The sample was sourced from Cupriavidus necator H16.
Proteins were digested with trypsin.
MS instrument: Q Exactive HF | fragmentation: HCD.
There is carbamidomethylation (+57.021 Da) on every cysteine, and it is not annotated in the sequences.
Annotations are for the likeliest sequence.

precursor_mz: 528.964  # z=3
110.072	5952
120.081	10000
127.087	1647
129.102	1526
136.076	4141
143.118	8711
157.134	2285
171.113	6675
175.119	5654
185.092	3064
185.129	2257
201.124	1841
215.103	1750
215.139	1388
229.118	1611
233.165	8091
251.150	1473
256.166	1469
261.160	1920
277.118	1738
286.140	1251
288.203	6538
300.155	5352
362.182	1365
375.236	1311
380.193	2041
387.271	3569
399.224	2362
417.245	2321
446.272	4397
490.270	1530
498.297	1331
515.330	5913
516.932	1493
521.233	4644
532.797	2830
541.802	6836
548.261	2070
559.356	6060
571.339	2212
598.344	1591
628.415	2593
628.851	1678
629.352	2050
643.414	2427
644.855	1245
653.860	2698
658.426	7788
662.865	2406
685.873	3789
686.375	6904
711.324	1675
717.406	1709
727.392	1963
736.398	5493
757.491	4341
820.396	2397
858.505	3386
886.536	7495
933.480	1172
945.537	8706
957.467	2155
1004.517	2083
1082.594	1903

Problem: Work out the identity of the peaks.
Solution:
175.119,y1
288.203,y2
387.271,y3
515.330,y4
628.415,y5
858.505,y7
945.537,y8
1082.594,y9
541.802,y9^2
598.344,y10^2
662.865,y11^2
736.398,y12^2
261.160,b2
957.467,b8
532.797,y9-18^2
653.860,y11-18^2
727.392,y12-18^2
233.165,a2
251.150,internal LH
277.118,internal FE
362.182,internal ELH-18
380.193,internal ELH
110.072,immonium H
120.081,immonium F

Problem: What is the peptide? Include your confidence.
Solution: LFELHSTEIQVLR (0.99)
Probable second peptide in the scan: AVEVVLALSR [z=2] - b2 171.113, b3 300.155, y3 375.236, b4 399.224, y4 446.272, y5 559.356, y6 658.426, y7 757.491, y8 886.536